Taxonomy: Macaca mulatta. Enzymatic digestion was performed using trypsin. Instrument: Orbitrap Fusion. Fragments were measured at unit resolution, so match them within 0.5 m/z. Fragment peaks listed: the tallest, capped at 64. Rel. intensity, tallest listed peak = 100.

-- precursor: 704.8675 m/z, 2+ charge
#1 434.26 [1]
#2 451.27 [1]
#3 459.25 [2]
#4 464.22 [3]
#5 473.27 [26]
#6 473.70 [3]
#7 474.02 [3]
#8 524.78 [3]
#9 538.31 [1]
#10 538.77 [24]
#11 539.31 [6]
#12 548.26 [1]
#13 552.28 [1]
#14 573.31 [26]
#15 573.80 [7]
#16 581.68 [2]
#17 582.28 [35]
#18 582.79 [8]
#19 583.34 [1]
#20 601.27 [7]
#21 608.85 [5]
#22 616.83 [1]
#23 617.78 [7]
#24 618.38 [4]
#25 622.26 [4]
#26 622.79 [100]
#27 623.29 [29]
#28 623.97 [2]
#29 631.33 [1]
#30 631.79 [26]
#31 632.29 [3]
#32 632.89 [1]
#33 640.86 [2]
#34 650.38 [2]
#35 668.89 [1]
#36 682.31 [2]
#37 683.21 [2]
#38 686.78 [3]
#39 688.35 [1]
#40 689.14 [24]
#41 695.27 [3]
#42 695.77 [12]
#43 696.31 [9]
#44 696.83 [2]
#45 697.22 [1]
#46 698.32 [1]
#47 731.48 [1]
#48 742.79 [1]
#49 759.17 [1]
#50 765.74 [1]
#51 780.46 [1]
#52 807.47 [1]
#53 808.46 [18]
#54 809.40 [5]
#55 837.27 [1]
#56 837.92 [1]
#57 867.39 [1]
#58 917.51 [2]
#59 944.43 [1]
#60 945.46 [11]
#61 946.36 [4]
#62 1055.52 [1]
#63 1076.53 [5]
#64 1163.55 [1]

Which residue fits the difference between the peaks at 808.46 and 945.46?
It works out to 137.00, which fits histidine (H) (residue mass 137.06).

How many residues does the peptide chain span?
The peptide has 9 residues.

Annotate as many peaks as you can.
464.22 (y4); 601.27 (y5 +H); 695.27 (b3 +(+304.21)-ENF); 808.46 (b4 +L); 945.46 (b5 +H); 473.27 (b5++); 1076.53 (b6 +M); 538.77 (b6++); 582.28 (b7++ +S); 631.79 (b8++ +V); 573.31 (b7-H2O++); 622.79 (b8-H2O++); 695.77 (parent-H2O++); 809.40 (b4 isotope); 946.36 (b5 isotope)

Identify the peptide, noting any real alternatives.
(+304.21)-ENFLHMSVQ 99%

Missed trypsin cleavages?
Zero missed sites.